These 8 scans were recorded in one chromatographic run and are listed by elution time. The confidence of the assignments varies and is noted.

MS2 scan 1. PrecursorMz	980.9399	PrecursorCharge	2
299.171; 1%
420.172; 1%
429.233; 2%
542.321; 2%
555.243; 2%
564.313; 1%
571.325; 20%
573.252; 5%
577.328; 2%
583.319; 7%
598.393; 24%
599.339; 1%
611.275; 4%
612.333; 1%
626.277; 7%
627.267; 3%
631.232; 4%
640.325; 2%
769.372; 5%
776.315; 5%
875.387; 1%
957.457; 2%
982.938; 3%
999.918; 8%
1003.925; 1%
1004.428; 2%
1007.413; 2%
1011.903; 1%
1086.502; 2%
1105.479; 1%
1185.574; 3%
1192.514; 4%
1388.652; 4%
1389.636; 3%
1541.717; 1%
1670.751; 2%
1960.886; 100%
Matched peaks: 420.17 [y4] | 555.24 [b5-H2O] | 573.25 [b5] | 769.37 [b7] | 776.32 [y7] | 875.39 [y8] | 957.46 [b9] | 1004.43 [y9] | 1086.50 [b10] | 1105.48 [y10] | 1185.57 [b11] | 1192.51 [y11] | 1388.65 [y13] | 1541.72 [b14] | 1670.75 [b15] | 1960.89 [p]
Interpretation: QVESEPVSTEVNNQEGSQ, fairly confident, 90%
Share of listed intensity explained: 59%; Backbone bonds with an ion: 8 of 17

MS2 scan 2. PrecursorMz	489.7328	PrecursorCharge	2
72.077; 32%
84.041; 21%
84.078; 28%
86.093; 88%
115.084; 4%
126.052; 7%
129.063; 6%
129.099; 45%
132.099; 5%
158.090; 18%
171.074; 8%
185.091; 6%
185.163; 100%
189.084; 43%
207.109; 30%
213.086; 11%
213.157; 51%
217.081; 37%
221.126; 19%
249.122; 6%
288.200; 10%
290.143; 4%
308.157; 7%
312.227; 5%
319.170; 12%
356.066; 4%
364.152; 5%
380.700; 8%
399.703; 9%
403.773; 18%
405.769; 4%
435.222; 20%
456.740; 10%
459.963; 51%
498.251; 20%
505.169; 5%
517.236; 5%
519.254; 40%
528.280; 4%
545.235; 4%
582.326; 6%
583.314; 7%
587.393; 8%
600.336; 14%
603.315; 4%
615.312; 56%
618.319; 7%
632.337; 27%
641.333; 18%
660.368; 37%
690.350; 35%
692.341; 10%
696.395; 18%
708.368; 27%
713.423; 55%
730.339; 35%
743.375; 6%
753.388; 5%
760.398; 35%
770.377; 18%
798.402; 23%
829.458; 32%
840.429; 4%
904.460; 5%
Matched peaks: 158.09 [y1-NH3] | 221.13 [a2] | 249.12 [b2] | 290.14 [y2] | 308.16 [y5++] | 364.15 [b3] | 615.31 [y5] | 730.34 [y6]
Interpretation: TFDPVEDR, fairly confident, 90%
Share of listed intensity explained: 12%; Backbone bonds with an ion: 3 of 7

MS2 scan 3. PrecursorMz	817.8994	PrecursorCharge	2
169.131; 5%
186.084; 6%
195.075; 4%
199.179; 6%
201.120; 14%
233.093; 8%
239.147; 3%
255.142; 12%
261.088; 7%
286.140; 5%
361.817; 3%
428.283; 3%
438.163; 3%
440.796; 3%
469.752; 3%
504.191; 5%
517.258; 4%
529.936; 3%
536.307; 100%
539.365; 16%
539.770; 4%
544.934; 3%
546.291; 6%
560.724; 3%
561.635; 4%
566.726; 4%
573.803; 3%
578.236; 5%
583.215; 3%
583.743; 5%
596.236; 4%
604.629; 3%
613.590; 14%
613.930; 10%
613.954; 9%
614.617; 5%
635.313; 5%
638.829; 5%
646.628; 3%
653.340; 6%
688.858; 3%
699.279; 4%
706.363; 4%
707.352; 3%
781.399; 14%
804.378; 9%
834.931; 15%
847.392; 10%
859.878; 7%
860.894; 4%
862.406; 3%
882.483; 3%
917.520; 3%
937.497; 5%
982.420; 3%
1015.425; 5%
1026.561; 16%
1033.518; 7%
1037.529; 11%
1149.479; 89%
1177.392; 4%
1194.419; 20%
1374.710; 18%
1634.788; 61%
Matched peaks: 233.09 [a2] | 261.09 [b2] | 517.26 [y8++] | 546.29 [y4] | 573.80 [y9++] | 804.38 [y6] | 1033.52 [y8] | 1374.71 [y11] | 1634.79 [p]
Interpretation: MEVELTKEEEIER, fairly confident, 90%
Share of listed intensity explained: 19%; Backbone bonds with an ion: 5 of 12

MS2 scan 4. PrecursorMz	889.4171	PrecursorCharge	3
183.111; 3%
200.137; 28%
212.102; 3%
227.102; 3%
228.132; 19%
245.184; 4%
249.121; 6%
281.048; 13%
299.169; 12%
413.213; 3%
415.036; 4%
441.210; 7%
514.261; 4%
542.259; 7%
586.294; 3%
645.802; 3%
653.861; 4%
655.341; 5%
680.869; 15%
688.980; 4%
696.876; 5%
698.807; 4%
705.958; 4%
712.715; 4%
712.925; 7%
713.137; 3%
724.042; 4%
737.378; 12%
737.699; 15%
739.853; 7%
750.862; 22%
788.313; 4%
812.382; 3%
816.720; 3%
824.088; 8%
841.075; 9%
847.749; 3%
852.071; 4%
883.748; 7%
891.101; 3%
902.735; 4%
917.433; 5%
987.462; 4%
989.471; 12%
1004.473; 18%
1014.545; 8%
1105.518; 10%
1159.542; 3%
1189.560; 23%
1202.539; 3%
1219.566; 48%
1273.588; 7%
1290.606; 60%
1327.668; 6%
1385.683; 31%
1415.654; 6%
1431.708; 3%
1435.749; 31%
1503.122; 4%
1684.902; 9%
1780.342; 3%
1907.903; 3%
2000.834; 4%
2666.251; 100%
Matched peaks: 883.75 [p-NH3+++] | 987.46 [y17++] | 989.47 [y9] | 1159.54 [b20++] | 1189.56 [b10] | 1219.57 [y21++] | 1415.65 [b12] | 2666.25 [p]
Interpretation: DITPEHGYYIPEYVSNNPDLSSR, fairly confident, 90%
Share of listed intensity explained: 30%; Backbone bonds with an ion: 6 of 22

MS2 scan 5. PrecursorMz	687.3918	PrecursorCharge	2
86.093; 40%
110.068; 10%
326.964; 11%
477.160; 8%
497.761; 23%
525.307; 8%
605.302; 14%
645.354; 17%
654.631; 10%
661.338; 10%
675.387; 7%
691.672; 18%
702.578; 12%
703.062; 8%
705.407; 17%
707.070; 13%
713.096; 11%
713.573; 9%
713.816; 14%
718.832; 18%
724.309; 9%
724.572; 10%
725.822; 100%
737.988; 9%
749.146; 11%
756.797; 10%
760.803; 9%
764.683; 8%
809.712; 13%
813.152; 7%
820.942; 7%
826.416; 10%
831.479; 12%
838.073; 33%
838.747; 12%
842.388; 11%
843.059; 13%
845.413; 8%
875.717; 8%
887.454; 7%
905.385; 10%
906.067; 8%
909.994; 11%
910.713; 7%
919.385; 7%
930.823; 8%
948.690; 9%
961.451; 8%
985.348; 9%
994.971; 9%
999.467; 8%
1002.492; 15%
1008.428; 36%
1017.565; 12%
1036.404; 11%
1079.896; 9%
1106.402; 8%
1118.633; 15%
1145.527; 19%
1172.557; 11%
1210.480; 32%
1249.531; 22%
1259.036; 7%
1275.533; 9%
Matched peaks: 525.31 [b6-H2O] | 831.48 [y8] | 1017.57 [y10] | 1118.63 [y11]
Interpretation: AALTSVAVMNVIGK, tentative, 60%

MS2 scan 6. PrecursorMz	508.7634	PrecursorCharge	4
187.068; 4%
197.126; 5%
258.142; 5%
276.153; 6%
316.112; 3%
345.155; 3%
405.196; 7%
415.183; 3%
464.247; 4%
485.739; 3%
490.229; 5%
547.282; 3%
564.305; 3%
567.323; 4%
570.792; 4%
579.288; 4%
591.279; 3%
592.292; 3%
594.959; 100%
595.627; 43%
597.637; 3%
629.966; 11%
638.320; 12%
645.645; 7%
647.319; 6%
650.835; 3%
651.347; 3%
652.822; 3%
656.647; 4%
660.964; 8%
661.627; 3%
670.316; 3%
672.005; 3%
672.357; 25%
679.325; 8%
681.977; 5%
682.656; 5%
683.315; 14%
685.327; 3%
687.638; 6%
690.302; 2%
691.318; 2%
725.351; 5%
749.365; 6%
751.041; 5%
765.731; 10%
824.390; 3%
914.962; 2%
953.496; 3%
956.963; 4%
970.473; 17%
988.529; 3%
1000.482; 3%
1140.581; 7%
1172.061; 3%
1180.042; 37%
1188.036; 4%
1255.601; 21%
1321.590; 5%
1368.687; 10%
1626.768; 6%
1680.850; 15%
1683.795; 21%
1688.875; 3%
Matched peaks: 464.25 [y4] | 579.29 [y5] | 685.33 [b6] | 914.96 [b16++] | 1688.88 [y15]
Interpretation: EITFHGDLEGIIKDPYGK, fairly confident, 90%
Share of listed intensity explained: 3%; Backbone bonds with an ion: 5 of 17

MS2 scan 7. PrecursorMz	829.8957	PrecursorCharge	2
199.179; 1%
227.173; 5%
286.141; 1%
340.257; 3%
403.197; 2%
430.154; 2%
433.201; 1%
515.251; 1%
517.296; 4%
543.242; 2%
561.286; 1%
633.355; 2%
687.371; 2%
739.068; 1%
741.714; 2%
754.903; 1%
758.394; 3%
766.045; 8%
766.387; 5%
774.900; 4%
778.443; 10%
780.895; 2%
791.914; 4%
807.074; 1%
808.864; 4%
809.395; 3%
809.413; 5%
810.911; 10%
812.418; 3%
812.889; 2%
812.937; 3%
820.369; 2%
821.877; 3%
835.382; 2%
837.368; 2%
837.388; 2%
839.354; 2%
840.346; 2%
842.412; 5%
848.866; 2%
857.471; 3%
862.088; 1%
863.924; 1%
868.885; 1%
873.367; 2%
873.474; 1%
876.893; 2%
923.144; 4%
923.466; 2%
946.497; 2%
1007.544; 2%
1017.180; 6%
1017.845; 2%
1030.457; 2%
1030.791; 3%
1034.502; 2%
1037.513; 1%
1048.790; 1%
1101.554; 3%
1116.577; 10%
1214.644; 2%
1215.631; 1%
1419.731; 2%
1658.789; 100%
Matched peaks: 430.15 [b4] | 433.20 [y4] | 515.25 [a5] | 543.24 [b5] | 873.47 [y8] | 1116.58 [y10]
Interpretation: EDANIGWLDVIGDNK, fairly confident, 90%
Share of listed intensity explained: 6%; Backbone bonds with an ion: 4 of 14

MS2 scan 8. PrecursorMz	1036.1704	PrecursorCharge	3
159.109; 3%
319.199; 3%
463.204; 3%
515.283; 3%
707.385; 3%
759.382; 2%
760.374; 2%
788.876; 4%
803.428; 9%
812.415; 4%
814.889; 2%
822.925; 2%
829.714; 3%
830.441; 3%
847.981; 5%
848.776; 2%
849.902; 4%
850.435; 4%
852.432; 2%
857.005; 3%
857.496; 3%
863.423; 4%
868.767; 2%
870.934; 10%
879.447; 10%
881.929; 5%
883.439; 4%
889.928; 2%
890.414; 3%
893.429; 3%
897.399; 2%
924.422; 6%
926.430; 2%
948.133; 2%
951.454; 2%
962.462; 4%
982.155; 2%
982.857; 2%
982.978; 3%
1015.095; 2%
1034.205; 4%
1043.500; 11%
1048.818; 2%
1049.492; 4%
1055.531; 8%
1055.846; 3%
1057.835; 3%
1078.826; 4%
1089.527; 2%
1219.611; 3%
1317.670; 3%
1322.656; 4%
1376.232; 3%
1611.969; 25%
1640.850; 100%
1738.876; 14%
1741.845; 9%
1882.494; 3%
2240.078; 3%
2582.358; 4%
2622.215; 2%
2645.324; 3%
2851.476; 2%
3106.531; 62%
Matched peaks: 463.20 [y4] | 788.88 [y14++] | 982.98 [y18++] | 1738.88 [b16-H2O]
Interpretation: ILSTPIC[Carbamidomethyl]LDESITSPEIAENAFEIGAC[Carbamidomethyl]R, tentative, 60%

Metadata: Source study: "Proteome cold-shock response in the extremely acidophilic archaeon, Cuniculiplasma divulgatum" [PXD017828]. The sample was obtained from Cuniculiplasma divulgatum. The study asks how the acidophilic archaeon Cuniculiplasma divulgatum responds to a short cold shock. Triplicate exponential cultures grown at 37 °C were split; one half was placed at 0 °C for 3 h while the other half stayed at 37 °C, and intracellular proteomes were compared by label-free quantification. Cells bead-beaten in ammonium bicarbonate with protease inhibitors; RapiGest denaturation, DTT/iodoacetamide, overnight trypsin digestion; glycophosphorylase B standard spiked; nanoACQUITY UPLC with SYNAPT G2-Si label-free quantification. Conditions of this sample: strain: S5 (JCM 30642T); material: cells; medium: modified DSMZ medium 88. Protease: trypsin.